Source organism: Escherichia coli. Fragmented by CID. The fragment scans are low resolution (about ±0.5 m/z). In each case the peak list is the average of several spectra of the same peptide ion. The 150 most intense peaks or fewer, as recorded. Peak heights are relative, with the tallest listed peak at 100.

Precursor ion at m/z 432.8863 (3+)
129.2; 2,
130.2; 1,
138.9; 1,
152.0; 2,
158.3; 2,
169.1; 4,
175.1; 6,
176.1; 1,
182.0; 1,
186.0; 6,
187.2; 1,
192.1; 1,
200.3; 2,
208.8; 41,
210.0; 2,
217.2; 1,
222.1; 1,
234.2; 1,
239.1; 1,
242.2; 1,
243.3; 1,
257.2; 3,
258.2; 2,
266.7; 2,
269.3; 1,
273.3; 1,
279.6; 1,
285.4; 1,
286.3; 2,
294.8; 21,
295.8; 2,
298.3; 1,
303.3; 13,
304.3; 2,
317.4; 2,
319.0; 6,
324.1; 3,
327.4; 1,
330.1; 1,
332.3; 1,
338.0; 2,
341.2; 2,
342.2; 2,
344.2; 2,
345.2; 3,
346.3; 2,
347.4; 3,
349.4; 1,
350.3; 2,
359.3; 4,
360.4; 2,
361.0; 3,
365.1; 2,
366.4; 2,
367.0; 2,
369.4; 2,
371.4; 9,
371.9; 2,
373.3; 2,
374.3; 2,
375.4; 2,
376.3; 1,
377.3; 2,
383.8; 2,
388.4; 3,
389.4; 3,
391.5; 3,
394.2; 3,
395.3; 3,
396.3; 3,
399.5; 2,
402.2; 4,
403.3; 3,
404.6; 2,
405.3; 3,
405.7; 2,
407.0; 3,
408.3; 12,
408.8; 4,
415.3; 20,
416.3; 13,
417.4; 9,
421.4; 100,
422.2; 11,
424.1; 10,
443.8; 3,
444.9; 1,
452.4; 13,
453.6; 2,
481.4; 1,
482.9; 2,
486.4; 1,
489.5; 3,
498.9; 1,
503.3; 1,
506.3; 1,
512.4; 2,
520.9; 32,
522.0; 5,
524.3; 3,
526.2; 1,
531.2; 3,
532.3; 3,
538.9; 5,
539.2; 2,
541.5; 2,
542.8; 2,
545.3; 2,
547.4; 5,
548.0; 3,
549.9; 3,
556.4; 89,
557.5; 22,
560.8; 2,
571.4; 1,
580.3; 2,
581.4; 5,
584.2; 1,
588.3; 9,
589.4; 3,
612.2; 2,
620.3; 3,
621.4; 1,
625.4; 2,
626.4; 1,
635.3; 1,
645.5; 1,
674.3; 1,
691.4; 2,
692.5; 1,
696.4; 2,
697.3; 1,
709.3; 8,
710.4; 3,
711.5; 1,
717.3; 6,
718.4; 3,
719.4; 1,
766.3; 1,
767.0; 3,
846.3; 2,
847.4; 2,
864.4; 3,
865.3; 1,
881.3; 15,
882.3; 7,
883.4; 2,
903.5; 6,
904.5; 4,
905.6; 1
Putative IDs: {"GQAHWEGDIKR": "99%"}
Mods: none; Bond coverage: 9 of 10; From protein: Peroxiredoxin OsmC (osmC, P0C0L2); Location: 7-17
Fragment matches:
175.1	y1
186.0	b2
208.8	y3++
257.2	b3
294.8	y5++
303.3	y2
371.4	y9+++
394.2	b4
416.3	y3
452.4	y7++
520.9	y8++
556.4	y9++
580.3	b5
588.3	y5
589.4	y5 isotope
620.3	y10++
709.3	b6
710.4	b6 isotope
717.3	y6
718.4	y6 isotope
881.3	b8
882.3	b8 isotope
903.5	y7
904.5	y7 isotope